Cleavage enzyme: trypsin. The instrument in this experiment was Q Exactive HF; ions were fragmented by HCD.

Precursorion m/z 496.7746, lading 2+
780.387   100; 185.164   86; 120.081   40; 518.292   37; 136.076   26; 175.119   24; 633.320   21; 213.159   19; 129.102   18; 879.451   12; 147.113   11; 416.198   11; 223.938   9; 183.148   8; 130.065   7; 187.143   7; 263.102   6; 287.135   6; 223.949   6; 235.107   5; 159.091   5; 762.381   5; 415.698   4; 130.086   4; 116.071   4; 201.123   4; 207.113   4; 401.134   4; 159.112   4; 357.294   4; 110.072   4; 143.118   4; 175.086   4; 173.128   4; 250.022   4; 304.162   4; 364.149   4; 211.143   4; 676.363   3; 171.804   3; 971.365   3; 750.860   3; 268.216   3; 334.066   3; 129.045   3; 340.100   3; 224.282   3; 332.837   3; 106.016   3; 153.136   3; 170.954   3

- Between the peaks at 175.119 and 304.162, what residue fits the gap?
  Observed 129.043, residue mass 129.043, matched to glutamate (E).

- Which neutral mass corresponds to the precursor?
  By the relation M = (m/z − 1.00728) × 2, M is 991.535 Da.

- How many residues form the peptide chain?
  8 residues in total.

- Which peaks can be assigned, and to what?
  y1 175.119, y2 304.162, y4 518.292, y5 633.320, y6 780.387, y7 879.451, b2 213.159, y2-NH3 287.135, y6-H2O 762.381, a2 185.164, FD-CO internal 235.107, FD internal 263.102, FDT internal 364.149, imm F 120.081

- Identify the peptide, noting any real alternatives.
  LVFDTIER [very high]

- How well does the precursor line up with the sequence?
  The error is +0.8 ppm relative to the theoretical m/z of 496.7742.

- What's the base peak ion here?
  m/z 780.387 = y6; the last 6 residues (FDTIER), charge 1+.